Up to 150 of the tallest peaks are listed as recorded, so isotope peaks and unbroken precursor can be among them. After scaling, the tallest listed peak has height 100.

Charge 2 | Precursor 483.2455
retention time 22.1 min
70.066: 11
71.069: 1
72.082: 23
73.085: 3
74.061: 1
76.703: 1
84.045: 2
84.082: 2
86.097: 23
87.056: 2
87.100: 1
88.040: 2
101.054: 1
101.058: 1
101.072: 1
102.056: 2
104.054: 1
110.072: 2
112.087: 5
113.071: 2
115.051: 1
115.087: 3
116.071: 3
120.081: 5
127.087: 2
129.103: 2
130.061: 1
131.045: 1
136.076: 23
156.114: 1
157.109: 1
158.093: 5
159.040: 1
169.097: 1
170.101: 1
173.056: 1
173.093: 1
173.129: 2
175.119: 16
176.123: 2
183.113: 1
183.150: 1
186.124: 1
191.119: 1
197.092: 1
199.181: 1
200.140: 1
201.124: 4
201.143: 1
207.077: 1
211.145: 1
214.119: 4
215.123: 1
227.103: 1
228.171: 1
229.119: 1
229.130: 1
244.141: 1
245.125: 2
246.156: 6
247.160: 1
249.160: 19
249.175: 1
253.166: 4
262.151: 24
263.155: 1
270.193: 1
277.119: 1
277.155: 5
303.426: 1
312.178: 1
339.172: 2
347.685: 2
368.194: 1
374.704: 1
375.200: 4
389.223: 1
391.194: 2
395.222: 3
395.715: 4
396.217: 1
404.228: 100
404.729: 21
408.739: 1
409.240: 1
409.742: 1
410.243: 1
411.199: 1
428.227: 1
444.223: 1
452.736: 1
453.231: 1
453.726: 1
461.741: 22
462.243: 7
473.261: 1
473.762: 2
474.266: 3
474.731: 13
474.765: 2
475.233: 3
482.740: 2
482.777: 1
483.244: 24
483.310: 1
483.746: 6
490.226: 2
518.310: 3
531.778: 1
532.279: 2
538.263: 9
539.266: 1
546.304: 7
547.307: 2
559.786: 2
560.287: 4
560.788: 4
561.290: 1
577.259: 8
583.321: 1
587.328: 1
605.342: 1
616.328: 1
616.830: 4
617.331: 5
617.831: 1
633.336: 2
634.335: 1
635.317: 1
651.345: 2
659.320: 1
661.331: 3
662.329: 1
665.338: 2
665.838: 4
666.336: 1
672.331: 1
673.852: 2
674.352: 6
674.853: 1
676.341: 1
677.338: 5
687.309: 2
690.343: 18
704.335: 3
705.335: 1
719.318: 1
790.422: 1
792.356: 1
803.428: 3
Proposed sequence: [Carbamyl]-DLRFESR
Chance of being right: 0.85
Formula: C40H64N14O14
Monoisotopic mass: 964.4726 Da
Precursor mass error: +3.9 ppm
Matched intensity: 51%
Bonds covered: 6 of 6
Source protein: Inosine-5'-monophosphate dehydrogenase (guaB, A0A0S4KYN7)
Protein positions: 138-144
Taxon: Candidatus Nitrospira
Residues whose order the peaks leave open: none
Peak assignments:
84.045: Imm-E-H2O
86.097: Imm-L/I
87.100: Imm-L/I M+1
88.040: Imm-D
102.056: Imm-E
112.087: Imm-R-NH3
120.081: Imm-F
131.045: a1
157.109: y1-H2O
158.093: y1-NH3
159.040: b1
175.119: y1
176.123: y1 M+1
244.141: y2-H2O
245.125: y2-NH3
262.151: y2
263.155: y2 M+1
270.193: int. LR
277.119: int. FE
339.172: y5-NH3^2
347.685: y5^2
391.194: y3
395.222: y6-H2O^2
395.715: y6-NH3^2
396.217: y6-NH3^2 M+1
404.228: y6^2
404.729: y6^2 M+1
411.199: b3-NH3
428.227: b3
474.731: precursor-NH3^2
475.233: precursor-NH3^2 M+1
483.244: precursor^2
483.746: precursor^2 M+1
538.263: y4
539.266: y4 M+1
546.304: int. LRFE
547.307: int. LRFE M+1
676.341: a5
677.338: y5-NH3
687.309: b5-NH3
704.335: b5
705.335: b5 M+1
790.422: y6-NH3

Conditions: The sample is from Candidatus Nitrospira inopinata. Proteolysis was carried out with trypsin. MS instrument: Q Exactive HF | fragmentation: HCD.